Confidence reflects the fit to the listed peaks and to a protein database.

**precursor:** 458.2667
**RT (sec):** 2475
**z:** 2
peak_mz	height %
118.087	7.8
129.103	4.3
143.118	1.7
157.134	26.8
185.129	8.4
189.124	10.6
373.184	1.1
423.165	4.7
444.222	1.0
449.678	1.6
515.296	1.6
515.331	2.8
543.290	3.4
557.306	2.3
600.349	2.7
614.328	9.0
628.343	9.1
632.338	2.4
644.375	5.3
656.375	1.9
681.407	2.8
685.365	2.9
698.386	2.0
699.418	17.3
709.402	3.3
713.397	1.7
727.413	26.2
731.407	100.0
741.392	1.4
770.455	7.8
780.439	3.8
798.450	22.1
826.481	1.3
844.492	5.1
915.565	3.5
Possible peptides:
- ALSERAVAV (0.99)
Modified residues: none
Elemental formula: C39H70N12O13
Monoisotopic mass: 914.5185 Da
Precursor error: +0.3 ppm
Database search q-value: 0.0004
From protein: 26S proteasome non-ATPase regulatory subunit 14 (PSMD14, O00487)
Protein positions: 135-143
Neutral mass: 914.519 Da
Residues the ladder does not order: none
Peak identities: {"y1": 118.087, "y2": 189.124, "y5": 515.331, "y6": 644.375, "y7": 731.407, "y8": 844.492, "b2": 185.129, "b5": 557.306, "b6": 628.343, "b7": 727.413, "b8": 798.450, "y7-H2O": 713.397, "y8-H2O": 826.481, "b7-H2O": 709.402, "b8-H2O": 780.439, "a2": 157.134, "a6": 600.349, "a7": 699.418, "a8": 770.455, "internal-SER": 373.184, "internal-SERA": 444.222}

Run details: Sample species: Homo sapiens. Experimental condition: strain: HCT116; material: colon cancer cells. Measurement was carried out with no protease digestion. Analysis was carried out on Orbitrap Fusion Lumos.